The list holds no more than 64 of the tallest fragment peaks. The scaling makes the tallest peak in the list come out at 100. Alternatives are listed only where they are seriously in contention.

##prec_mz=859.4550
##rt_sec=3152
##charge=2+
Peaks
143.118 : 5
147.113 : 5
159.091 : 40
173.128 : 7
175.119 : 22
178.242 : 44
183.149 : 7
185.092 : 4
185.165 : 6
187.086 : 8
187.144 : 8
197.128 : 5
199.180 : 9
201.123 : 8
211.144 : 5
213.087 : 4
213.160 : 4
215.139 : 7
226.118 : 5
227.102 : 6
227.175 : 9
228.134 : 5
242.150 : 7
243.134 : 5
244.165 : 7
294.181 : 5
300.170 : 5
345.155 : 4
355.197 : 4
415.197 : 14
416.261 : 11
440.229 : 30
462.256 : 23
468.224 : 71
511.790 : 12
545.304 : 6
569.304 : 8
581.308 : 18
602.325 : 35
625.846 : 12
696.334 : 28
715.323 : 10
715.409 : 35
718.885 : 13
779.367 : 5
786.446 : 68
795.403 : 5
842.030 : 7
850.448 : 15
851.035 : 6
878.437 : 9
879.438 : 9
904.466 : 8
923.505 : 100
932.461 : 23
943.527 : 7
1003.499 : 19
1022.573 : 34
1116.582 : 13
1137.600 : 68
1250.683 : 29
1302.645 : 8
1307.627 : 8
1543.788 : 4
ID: (-17.03)-QGLWLDVHALGELQR
Confidence: firm
PTMs: cyclisation to pyroglutamate on the N-terminus | Theoretical neutral mass: 1716.8948 Da | Precursor error: +0.4 ppm | Intensity explained: 77% | Bonds covered: 11 of 14 | Protein match: Alanine--tRNA ligase, mitochondrial (AARS2, Q5JTZ9) | Species: Homo sapiens | Precursor neutral mass: 1716.895 Da | Order not shown by the fragments: Q1-L3, L13-Q14
Annotation: immonium W = 159.091, y1 = 175.119, internal EL-CO = 215.139, internal LQ = 242.150, internal EL = 243.134, internal LW = 300.170, internal WLD = 415.197, y3 = 416.261, a4 = 440.229, y8++ = 462.256, b4 = 468.224, y9++ = 511.790, y4 = 545.304, y10++ = 569.304, b5 = 581.308, y5 = 602.325, y11++ = 625.846, b6 = 696.334, y6 = 715.409, y12++ = 718.885, y7 = 786.446, b7 = 795.403, parent-H2O++ = 850.448, a8 = 904.466, y8 = 923.505, b8 = 932.461, b9 = 1003.499, y9 = 1022.573, b10 = 1116.582, y10 = 1137.600, y11 = 1250.683, b12 = 1302.645, b14 = 1543.788

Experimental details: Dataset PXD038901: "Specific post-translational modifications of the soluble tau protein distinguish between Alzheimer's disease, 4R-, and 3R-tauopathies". Sample origin: Homo sapiens. The sample: material: post mortem brain cortex. The digesting enzyme was trypsin. Measured on Orbitrap Fusion Lumos (HCD).